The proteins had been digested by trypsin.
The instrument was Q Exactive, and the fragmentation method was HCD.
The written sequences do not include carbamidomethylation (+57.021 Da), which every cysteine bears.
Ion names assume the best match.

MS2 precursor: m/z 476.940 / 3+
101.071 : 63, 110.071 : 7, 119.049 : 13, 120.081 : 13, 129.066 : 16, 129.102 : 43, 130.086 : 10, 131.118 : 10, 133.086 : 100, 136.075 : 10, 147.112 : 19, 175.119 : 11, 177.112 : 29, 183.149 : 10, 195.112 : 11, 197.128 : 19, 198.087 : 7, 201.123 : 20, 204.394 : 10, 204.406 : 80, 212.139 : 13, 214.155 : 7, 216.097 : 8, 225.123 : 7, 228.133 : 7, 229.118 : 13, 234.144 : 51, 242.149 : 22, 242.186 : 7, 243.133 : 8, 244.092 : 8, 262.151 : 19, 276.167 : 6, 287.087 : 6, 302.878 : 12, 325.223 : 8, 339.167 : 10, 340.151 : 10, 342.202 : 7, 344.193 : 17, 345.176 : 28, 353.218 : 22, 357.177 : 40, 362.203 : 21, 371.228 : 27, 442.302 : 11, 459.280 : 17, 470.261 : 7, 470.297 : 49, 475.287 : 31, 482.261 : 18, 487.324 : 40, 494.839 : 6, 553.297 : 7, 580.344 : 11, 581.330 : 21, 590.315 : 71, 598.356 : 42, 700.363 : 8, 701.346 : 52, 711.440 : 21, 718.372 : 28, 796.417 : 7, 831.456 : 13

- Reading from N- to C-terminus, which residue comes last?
  Lysine, written K.

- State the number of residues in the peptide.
  12 amino acid residues.

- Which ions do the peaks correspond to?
  101.071: imm Q
129.102: y1-H2O
130.086: y1-NH3
147.112: y1
177.112: b3-H2O^2+
198.087: internal QS-H2O
201.123: internal EV-CO
214.155: internal QL-CO
216.097: internal QS
225.123: internal LE-H2O
228.133: internal VQ
229.118: internal EV
234.144: y2
242.149: internal QL
242.186: b2
243.133: internal LE
244.092: internal QD
339.167: internal EVQ-H2O
342.202: internal LEV
344.193: y3-H2O
345.176: y3-NH3
353.218: b3-H2O
357.177: internal EVQ
362.203: y3
371.228: b3
442.302: a4
470.261: internal LEVQ
470.297: b4
475.287: y4
580.344: b5-H2O
581.330: b5-NH3
590.315: y5
598.356: b5
700.363: y6-H2O
701.346: y6-NH3
711.440: b6
718.372: y6
831.456: y7

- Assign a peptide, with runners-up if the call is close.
  KLEVQLQDLQSK
Confidence: very strong, 99%
Close rivals: -

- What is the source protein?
  Myosin-11 (Myh11, O08638), residues 1256 to 1267.

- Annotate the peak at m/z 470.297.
  The peak at m/z 470.297 belongs to b4, i.e. the first 4 residues (KLEV), charge 1+.

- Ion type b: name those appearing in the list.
  b2, b3, b4, b5 and b6.